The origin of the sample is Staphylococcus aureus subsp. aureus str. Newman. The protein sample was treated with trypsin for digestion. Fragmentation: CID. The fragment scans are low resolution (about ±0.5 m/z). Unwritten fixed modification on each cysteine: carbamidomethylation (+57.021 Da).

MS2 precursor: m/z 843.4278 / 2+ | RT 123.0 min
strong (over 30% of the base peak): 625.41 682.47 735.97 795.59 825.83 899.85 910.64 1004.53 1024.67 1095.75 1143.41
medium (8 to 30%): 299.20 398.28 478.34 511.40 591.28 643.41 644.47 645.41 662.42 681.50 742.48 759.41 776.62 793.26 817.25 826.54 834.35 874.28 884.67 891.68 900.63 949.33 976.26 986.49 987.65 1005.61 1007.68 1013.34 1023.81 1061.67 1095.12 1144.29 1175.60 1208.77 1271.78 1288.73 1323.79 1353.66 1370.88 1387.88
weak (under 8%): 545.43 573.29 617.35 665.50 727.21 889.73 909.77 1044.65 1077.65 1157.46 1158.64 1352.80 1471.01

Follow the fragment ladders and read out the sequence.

The precursor ion (m/z 843.4278, charge 2+) has a neutral mass of 1684.841 Da.

Start at 19.018 (water plus a proton) and follow the y series from the C-terminus:
y(n) 299.20: +280.18 = a stretch that the mass alone does not identify
y(n) 398.28: +99.08 = V
y(n) 511.40: +113.12 = L/I
y(n) 625.41: +114.01 = N
y(n) 682.47: +57.06 = G
y(n) 795.59: +113.12 = L/I
y(n) 910.64: +115.05 = D
y(n) 1024.67: +114.03 = N
y(n) 1095.75: +71.08 = A
y(n) 1208.77: +113.02 = L/I
y(n) 1323.79: +115.02 = D
y(n) 1471.01: +147.22 = F
MH+ - last y ion: 214.84 = a gap, perhaps K/Q + S, or N + T

The b ladder begins at 1.007 (a proton) and is read from the N-terminus:
b(n) 478.34: +477.33 = a stretch that the mass alone does not identify
b(n) 591.28: +112.94 = L/I
b(n) 662.42: +71.14 = A
b(n) 1004.53: +342.11 = a gap, perhaps R + W
b(n) 1061.67: +57.14 = G
b(n) 1175.60: +113.93 = N
b(n) 1288.73: +113.13 = L/I
b(n) 1387.88: +99.15 = V
MH+ less water exceeds the last b ion by 279.96, corresponding to a stretch that the mass alone does not identify

From these steps alone: [gap 214.84]FDLANDLGNLV[gap 280.18]. Each L may be isoleucine.

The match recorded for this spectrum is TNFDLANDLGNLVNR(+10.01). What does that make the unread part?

214.84: TN, 215.091 by calculation
280.18: NR(+10.01), 280.152 by calculation
The whole peptide comes to 1684.841 Da, against 1684.841 measured.

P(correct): 99%
Interpreted peaks:
| m/z | ion |
|---|---|
| 299.20 | y2 |
| 398.28 | y3 |
| 478.34 | b4 |
| 511.40 | y4 |
| 573.29 | b5-H2O |
| 591.28 | b5 |
| 625.41 | y5 |
| 645.41 | b6-NH3 |
| 662.42 | b6 |
| 665.50 | y6-NH3 |
| 682.47 | y6 |
| 727.21 | y13-H2O++ |
| 735.97 | y13++ |
| 759.41 | b7-NH3 |
| 793.26 | y14++ |
| 795.59 | y7 |
| 834.35 | p-H2O++ |
| 910.64 | y8 |
| 986.49 | b9-H2O |
| 1004.53 | b9 |
| 1005.61 | b9 isotope |
| 1007.68 | y9-NH3 |
| 1024.67 | y9 |
| 1044.65 | b10-NH3 |
| 1061.67 | b10 |
| 1077.65 | y10-H2O |
| 1095.75 | y10 |
| 1158.64 | b11-NH3 |
| 1175.60 | b11 |
| 1208.77 | y11 |
| 1271.78 | b12-NH3 |
| 1288.73 | b12 |
| 1323.79 | y12 |
| 1387.88 | b13 |
| 1471.01 | y13 |